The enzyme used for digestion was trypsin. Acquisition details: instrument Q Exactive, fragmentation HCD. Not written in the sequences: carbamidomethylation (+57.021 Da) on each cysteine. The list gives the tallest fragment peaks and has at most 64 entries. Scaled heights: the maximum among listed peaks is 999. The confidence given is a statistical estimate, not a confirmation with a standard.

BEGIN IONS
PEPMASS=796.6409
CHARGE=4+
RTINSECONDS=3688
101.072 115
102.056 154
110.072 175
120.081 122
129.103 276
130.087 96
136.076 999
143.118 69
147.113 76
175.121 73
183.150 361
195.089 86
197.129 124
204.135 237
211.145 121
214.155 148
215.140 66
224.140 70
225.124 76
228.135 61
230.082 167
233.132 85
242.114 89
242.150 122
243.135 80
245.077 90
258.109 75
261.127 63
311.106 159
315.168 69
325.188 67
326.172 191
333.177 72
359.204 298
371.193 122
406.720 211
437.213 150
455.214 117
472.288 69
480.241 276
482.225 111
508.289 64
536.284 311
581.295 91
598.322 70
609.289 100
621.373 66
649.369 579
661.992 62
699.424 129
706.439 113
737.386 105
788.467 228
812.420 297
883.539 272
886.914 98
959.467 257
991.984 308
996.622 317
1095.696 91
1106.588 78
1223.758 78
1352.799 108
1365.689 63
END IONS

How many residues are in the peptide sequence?
26 residues in total.

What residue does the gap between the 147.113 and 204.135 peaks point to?
Subtraction gives 57.022, which matches the residue mass of glycine (G) (57.021).

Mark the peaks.
147.113 = y1+ +K | 204.135 = y2+ +G | 333.177 = y3+ +E | 609.289 = y5+ +EF | 737.386 = y6+ +K | 1106.588 = y9+ +QQL | 1365.689 = y11+ +CV | 886.914 = y14++ +DEY | 991.984 = y16++ +PI | 195.089 = b2+ +HG | 437.213 = b4+ +LE | 536.284 = b5+ +V | 649.369 = b6+ +I | 325.188 = b6++ | 406.720 = b7++ +Y | 959.467 = b8+ +M(+15.99) | 129.103 = y1-H2O+ | 130.087 = y1-NH3+ | 315.168 = y3-H2O+ | 508.289 = a5+ | 621.373 = a6+ | 183.150 = internal-PI-CO | 211.145 = internal-PI | 214.155 = internal-QL-CO | 215.140 = internal-LE-CO | 225.124 = internal-LE-H2O | 228.135 = internal-VQ | 233.132 = internal-M(+15.99)I-CO | 242.150 = internal-QL | 243.135 = internal-LE | 245.077 = internal-DE | 261.127 = internal-M(+15.99)I | 311.106 = internal-YM(+15.99) | 326.172 = internal-PID | 455.214 = internal-EPID | 101.072 = imm(Q) | 102.056 = imm(E) | 110.072 = imm(H) | 120.081 = imm(F) | 136.076 = imm(Y)

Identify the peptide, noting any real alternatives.
HGLEVIYM(+15.99)IEPIDEYCVQQLKEFEGK
Match confidence: 0.99

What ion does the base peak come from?
m/z 136.076 is labelled imm(Y), which refers to the immonium ion of tyrosine.

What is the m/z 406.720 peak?
Peak at m/z 406.720, assigned b7++: the first 7 residues (HGLEVIY), charge 2+.